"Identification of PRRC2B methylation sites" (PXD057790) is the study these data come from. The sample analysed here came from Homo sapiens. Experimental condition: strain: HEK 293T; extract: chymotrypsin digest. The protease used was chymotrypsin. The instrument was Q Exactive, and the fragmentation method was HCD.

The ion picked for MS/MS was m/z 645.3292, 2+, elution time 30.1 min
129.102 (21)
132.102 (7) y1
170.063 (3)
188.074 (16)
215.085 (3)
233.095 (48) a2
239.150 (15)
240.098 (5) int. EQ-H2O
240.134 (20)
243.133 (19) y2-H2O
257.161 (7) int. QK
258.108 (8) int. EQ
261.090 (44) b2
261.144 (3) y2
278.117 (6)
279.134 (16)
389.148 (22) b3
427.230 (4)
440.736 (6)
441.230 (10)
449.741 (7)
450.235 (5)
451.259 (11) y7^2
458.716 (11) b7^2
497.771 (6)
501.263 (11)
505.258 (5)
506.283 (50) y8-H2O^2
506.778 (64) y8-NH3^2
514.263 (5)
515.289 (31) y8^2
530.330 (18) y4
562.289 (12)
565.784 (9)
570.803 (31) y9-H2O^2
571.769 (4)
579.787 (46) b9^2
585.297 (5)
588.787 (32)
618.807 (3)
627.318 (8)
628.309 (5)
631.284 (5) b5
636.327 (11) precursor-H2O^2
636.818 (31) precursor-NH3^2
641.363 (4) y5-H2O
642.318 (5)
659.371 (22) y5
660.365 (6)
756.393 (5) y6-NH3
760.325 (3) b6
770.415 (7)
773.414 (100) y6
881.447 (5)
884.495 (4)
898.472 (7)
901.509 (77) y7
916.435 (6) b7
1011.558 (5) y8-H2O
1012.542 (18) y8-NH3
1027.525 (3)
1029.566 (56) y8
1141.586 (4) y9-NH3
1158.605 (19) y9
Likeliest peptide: MEQKNERLEL
Confidence: secure
Formula: C53H92N16O19S; Theoretical neutral mass: 1288.6445 Da; Precursor mass error: -0.5 ppm; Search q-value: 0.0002; Organism: Homo sapiens; Stretches of unproven order: none